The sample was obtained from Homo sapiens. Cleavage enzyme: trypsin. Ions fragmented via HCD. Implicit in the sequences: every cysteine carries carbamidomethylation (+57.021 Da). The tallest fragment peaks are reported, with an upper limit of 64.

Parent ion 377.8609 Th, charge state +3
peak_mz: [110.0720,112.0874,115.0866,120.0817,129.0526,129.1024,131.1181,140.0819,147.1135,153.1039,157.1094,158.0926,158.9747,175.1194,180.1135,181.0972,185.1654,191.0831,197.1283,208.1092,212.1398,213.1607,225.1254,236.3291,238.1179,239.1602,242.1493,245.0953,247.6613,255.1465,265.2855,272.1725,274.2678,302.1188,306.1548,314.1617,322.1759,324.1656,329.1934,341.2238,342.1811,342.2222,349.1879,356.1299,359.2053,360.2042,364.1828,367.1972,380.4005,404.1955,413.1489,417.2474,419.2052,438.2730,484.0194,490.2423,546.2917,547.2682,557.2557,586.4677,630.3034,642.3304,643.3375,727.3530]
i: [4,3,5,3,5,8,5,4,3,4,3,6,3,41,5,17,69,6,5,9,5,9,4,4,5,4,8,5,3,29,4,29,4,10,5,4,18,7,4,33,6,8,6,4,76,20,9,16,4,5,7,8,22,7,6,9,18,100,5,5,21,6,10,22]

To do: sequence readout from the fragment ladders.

The uncharged mass of the precursor at m/z 377.8609 (3+) is 1130.561 Da.

Reading from the C-terminal end, the y series starts at water plus a proton (19.018):
y1 175.1194: +156.1016 = R
y2 272.1725: +97.0531 = P
y3 359.2053: +87.0328 = S
y4 490.2423: +131.0370 = M
y5 547.2682: +57.0259 = G
The last y ion falls 584.30 short of MH+, which corresponds to residues left unassigned

b series, read from the N-terminus, starting from a proton (1.007):
b2 213.1607: +212.1534 = perhaps L/I + V (order unknown)
b3 341.2238: +128.0631 = Q
b4 438.2730: +97.0492 = P
b6 642.3304: +204.0574 = perhaps G + M(+15.99) (order unknown)

Joining the ladders at b 438.2730 and y 547.2682: 147.03 = M(+15.99)

From these steps alone: (212.1534 Da)QPM(+15.99)GMSPR.

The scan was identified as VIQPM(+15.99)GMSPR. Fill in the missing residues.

212.1534: VI, 212.152 by calculation
Whole peptide: calculated 1130.558 Da, measured 1130.561.

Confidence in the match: 0.99
Identified fragments: 112.0874 Imm-R-NH3; 157.1094 y1-H2O; 158.0926 y1-NH3; 175.1194 y1; 185.1654 a2; 213.1607 b2; 242.1493 int. IQ; 245.0953 int. PM(+15.99); 255.1465 y2-NH3; 272.1725 y2; 302.1188 int. PM(+15.99)G; 341.2238 b3; 342.1811 y3-NH3; 359.2053 y3; 438.2730 b4; 490.2423 y4; 547.2682 y5; 630.3034 y6-CH4SO; 642.3304 b6